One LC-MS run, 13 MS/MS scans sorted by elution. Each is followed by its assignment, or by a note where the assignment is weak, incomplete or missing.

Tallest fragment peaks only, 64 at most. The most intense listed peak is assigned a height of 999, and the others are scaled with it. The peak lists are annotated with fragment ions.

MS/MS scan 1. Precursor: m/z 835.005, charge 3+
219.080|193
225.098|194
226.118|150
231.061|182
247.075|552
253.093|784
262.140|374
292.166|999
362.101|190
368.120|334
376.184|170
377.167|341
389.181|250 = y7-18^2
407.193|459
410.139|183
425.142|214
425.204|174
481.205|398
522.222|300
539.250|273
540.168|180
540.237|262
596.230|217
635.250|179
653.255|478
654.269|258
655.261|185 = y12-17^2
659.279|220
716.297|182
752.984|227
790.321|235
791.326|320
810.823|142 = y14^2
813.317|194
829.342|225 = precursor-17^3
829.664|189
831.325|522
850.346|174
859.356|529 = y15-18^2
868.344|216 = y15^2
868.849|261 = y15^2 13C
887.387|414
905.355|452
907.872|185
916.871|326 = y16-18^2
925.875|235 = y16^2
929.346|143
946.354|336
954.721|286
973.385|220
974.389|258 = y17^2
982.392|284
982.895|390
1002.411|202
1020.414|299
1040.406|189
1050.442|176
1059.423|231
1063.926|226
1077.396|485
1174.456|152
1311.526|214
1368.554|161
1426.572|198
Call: (ac)-MSTPPPDDM(ox)FGFDDPFSPSDSR
Match probability: 60%
Other candidates: -
Precursor neutral mass: 2501.993 Da

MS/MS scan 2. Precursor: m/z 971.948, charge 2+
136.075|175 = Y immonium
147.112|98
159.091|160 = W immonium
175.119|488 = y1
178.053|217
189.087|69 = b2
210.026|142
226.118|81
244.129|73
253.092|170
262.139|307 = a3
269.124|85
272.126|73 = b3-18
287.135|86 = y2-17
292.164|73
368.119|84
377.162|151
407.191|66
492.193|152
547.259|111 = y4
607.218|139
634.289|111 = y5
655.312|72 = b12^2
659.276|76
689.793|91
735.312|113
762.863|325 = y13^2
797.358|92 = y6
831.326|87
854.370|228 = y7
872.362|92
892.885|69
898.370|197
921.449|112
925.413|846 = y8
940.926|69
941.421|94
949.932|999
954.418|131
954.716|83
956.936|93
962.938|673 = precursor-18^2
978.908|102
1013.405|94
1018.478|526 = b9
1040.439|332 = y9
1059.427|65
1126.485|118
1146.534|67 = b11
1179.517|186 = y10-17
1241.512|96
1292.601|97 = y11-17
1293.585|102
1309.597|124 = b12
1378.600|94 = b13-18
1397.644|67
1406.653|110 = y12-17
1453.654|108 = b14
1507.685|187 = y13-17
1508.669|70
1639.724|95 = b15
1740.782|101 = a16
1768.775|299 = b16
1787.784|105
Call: TSTETNLRDAGYSGWER
Match probability: 99%
Other candidates: -
Formula: C81H123N25O31
Share of listed intensity explained: 57%
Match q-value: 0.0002
Precursor neutral mass: 1941.881 Da

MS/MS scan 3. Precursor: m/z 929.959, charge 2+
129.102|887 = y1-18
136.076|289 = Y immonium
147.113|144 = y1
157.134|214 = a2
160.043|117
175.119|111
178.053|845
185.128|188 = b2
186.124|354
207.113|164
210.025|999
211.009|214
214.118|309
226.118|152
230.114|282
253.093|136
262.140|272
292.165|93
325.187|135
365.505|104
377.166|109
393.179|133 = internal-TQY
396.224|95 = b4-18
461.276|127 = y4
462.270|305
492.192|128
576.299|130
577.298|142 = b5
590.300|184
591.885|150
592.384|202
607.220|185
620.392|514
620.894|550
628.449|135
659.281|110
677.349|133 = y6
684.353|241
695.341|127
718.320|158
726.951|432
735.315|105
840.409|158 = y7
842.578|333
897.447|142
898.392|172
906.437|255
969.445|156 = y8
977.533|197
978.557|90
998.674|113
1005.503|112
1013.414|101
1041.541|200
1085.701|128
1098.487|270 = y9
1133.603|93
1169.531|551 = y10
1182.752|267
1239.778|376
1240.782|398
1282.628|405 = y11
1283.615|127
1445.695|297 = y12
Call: AITQYLAEEYSEKGEK
Match probability: 99%
Other candidates: -
Formula: C82H127N19O30
Share of listed intensity explained: 27%
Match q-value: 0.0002
Precursor neutral mass: 1857.903 Da

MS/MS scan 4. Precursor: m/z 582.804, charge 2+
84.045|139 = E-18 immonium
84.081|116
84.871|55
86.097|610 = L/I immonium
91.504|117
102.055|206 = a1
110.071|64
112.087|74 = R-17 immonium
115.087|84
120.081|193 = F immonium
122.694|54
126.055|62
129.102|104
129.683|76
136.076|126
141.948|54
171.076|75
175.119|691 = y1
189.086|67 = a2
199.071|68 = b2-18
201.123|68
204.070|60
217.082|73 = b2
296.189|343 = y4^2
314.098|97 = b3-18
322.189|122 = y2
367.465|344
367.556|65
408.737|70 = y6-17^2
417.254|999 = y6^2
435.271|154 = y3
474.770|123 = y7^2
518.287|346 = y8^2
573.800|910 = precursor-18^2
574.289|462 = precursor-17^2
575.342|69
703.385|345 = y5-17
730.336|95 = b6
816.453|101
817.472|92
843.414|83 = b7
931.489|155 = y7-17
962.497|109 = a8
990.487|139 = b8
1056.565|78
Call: ESDLERLFR
Match probability: 99%
Other candidates: -
Formula: C50H81N15O17
Share of listed intensity explained: 78%
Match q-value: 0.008
Precursor neutral mass: 1163.593 Da

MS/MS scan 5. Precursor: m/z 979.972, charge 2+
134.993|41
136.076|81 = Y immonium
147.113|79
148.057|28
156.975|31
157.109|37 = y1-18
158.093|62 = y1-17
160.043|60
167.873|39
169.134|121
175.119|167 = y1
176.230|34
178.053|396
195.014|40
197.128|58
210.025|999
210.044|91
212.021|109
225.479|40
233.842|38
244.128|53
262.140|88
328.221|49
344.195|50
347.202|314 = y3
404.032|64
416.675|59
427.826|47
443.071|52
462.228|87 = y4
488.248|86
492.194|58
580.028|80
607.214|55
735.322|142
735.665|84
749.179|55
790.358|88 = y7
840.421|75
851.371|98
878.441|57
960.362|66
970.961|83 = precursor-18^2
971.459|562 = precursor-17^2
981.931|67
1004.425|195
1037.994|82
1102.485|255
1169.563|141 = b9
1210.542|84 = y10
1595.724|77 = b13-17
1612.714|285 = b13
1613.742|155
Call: RNFAFIQYEAQEDATR
Match probability: 90%
Other candidates: -
Formula: C86H127N25O28
Share of listed intensity explained: 33%
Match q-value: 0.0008
Precursor neutral mass: 1957.929 Da

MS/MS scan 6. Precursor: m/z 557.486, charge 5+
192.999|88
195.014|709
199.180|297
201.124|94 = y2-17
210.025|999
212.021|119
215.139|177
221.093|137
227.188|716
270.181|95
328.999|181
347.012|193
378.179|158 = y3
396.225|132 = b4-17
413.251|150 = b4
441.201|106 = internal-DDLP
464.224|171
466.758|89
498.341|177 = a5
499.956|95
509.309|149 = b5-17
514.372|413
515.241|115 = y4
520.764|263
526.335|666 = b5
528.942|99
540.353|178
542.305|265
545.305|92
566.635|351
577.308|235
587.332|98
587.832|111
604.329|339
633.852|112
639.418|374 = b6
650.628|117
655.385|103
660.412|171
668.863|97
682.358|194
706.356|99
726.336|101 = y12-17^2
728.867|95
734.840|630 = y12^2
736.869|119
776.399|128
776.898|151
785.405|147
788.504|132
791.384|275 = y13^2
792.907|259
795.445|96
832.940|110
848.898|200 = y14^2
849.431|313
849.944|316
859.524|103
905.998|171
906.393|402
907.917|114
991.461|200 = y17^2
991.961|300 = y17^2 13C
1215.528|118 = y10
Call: KGVQLLYGLDDLPRPSQMEQHC(cam)AK
Match probability: 90%
Other candidates: -
Formula: C120H195N35O37S2
Share of listed intensity explained: 28%
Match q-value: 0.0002
Precursor neutral mass: 2782.394 Da

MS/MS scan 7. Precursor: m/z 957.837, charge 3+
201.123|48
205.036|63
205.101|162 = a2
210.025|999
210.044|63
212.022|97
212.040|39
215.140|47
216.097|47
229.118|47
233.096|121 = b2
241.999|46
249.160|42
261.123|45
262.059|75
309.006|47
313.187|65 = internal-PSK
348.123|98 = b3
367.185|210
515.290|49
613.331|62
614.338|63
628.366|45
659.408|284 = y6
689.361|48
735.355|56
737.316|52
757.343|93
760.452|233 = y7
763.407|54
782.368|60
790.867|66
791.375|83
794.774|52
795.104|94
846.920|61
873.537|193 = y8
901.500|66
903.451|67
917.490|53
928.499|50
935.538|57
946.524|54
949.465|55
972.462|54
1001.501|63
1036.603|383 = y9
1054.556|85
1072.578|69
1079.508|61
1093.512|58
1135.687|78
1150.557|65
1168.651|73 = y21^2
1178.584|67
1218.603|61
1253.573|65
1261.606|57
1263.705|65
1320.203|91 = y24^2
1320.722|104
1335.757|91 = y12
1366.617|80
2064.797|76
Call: TMDSTSLTSEKLELAEVYLTPSKTVK
Match probability: 90%
Other candidates: -
Formula: C125H211N29O45S
Share of listed intensity explained: 29%
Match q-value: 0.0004
Precursor neutral mass: 2870.489 Da

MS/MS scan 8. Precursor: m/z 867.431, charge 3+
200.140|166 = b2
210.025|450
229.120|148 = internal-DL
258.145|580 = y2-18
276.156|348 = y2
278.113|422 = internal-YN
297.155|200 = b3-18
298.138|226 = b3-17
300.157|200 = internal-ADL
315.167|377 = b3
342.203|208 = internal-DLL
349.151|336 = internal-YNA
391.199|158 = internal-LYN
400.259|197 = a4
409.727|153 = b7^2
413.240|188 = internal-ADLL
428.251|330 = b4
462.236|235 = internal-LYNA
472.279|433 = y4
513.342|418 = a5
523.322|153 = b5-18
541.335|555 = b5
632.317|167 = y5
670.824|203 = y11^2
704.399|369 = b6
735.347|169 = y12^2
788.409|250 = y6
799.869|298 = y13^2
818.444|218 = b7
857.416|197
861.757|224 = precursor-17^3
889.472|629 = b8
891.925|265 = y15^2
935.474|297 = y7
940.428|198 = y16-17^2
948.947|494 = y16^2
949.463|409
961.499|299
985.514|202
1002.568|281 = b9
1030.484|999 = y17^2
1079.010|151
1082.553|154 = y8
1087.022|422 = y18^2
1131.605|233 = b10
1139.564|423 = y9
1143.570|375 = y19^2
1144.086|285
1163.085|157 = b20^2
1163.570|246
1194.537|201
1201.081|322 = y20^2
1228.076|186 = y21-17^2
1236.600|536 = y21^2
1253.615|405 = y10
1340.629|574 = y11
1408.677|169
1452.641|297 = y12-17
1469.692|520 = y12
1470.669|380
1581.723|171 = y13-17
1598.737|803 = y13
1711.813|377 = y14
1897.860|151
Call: KADLLYNAIEESNGFFRC(cam)PVEK
Match probability: 99%
Other candidates: -
Formula: C116H178N30O36S
Share of listed intensity explained: 84%
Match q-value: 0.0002
Precursor neutral mass: 2599.271 Da

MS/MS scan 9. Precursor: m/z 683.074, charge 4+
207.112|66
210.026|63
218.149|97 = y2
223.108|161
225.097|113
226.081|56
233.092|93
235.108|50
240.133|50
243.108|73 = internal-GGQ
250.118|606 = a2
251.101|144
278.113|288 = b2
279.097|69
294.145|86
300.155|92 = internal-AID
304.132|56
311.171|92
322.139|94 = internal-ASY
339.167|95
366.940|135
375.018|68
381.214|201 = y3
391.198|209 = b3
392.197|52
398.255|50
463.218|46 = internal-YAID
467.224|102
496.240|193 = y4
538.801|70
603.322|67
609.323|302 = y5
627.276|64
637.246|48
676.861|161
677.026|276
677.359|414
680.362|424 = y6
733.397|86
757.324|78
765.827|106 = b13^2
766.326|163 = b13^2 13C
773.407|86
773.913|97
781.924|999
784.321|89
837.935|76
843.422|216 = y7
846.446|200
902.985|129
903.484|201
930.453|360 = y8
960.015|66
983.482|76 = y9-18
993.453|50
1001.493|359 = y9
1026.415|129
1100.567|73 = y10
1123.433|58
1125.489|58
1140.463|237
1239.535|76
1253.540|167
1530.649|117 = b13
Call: NYINGGQFDKDYDVVASYAIDYAK
Match probability: 99%
Other candidates: -
Formula: C124H177N29O41
Share of listed intensity explained: 42%
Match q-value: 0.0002
Precursor neutral mass: 2728.267 Da

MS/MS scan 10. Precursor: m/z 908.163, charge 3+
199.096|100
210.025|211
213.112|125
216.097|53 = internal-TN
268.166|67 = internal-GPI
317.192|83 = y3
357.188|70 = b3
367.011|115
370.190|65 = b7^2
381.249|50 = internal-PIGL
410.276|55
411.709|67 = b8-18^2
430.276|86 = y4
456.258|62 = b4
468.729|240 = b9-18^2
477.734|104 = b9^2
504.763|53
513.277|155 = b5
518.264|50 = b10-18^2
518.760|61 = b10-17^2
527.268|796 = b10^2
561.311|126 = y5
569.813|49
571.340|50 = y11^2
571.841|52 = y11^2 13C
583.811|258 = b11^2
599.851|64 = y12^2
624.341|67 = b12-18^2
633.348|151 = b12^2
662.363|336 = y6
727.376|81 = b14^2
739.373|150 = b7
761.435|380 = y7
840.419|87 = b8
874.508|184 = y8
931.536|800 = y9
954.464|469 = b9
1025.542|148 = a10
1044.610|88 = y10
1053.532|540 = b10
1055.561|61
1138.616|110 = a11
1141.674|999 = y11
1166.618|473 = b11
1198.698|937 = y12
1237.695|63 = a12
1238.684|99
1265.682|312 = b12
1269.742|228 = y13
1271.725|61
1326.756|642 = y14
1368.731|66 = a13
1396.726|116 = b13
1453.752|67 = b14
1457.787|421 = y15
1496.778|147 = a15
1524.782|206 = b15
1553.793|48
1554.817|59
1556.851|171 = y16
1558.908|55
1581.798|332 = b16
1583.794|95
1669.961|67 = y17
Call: RAEVGPETNVLVMGAGPIGLVTMLAAR
Match probability: 99%
Other candidates: -
Formula: C118H204N34O35S2
Share of listed intensity explained: 91%
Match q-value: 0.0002
Precursor neutral mass: 2721.467 Da

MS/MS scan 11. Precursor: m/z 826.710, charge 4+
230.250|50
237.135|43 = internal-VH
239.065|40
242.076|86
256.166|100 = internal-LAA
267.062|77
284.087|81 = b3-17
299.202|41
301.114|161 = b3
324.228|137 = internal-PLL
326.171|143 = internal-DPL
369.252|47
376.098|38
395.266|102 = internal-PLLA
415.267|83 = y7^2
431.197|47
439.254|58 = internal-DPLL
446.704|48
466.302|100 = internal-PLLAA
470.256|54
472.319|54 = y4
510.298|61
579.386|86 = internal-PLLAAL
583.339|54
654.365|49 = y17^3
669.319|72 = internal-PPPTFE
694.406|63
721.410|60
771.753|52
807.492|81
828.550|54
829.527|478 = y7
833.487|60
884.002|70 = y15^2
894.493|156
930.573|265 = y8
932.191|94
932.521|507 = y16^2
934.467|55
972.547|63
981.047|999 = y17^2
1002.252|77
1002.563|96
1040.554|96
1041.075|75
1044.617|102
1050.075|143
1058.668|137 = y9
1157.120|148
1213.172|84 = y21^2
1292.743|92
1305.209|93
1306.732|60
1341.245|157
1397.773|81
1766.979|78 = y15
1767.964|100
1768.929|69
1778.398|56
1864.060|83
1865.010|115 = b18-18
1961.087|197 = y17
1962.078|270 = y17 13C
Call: NADPLLAALIDVHPPPTFESFKTPFLALIR
Match probability: 90%
Other candidates: -
Formula: C157H243N37O41
Share of listed intensity explained: 61%
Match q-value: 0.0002
Precursor neutral mass: 3302.811 Da

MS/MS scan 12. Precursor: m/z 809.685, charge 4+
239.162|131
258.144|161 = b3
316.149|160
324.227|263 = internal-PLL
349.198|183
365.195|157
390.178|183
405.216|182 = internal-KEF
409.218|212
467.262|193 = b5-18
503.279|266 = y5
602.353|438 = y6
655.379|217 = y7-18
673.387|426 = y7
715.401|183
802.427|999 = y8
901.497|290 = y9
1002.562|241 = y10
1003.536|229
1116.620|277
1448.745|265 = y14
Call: SIGINSFGASAPAPLLYKEFGITVEAVVDAAK
Match probability: 90%
Other candidates: -
Formula: C149H235N35O45
Share of listed intensity explained: 70%
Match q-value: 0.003
Precursor neutral mass: 3234.711 Da

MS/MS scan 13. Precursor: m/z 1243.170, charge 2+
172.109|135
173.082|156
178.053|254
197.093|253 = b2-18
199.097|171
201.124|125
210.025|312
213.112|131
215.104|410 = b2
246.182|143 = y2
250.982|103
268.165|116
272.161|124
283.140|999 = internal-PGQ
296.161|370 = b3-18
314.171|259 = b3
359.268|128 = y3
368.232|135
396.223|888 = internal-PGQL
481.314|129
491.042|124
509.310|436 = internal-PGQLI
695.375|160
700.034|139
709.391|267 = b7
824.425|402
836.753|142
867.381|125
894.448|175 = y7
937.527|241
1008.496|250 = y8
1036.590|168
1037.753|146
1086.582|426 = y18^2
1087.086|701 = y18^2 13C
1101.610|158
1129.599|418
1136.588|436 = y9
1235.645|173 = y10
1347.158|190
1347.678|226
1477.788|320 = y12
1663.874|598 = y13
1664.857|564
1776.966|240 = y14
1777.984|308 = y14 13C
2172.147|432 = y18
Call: (ac)-ATVPGQLIWEIVKNNNC(cam)FLVK
Match probability: 99%
Other candidates: -
Formula: C114H181N29O31S
Share of listed intensity explained: 62%
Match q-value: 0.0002
Precursor neutral mass: 2484.325 Da

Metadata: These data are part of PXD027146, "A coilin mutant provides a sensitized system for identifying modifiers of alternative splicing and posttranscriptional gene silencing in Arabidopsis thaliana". Sample organism: Arabidopsis thaliana. Sample details: strain: Col-0; material: seedlings; time: 2 weeks old. Peptides were generated by digestion with trypsin. The instrument in this experiment was Q Exactive; ions were fragmented by HCD.